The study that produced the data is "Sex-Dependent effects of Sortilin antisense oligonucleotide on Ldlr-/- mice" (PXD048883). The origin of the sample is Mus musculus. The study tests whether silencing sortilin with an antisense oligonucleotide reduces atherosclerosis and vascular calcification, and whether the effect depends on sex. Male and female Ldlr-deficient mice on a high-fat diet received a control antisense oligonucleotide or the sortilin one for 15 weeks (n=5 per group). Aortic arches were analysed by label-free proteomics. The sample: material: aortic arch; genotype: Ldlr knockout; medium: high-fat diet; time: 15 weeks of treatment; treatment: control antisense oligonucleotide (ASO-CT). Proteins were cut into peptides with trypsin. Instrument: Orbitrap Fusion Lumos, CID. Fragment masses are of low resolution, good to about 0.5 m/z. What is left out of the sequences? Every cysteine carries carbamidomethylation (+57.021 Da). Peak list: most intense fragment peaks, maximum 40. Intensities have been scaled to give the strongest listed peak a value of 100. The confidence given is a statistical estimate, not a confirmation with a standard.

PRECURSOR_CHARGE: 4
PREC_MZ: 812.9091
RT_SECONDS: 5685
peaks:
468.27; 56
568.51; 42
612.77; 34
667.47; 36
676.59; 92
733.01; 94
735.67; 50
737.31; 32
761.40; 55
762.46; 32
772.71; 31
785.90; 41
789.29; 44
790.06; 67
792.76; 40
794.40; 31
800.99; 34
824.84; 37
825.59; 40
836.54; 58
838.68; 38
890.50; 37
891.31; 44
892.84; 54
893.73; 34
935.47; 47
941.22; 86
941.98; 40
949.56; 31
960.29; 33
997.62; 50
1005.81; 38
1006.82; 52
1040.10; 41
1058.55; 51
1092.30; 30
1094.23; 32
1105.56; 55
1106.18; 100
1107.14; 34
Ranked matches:
1) GGVDDEM(ox)TLSAYITMALLESSLPATHPVVSK: 90%
Mods: oxidation on M7
Molecular formula: C141H230N34O49S2
Theoretical neutral mass: 3247.5992 Da
Matched intensity: 27%
Bond coverage: 8 of 30
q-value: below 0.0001
Precursor neutral mass: 3247.607 Da
Order not shown by the fragments: G1-Y12, E19-L22, A24-K31
Fragment annotation:
800.99  b15^2
824.84  y16^2
836.54  b16^2
838.68  y8
890.50  y17^2
892.84  b17^2 or y25^3
935.47  y9
941.22  y18^2
949.56  b18^2
997.62  y19^2
1092.30  b11 or b21-18^2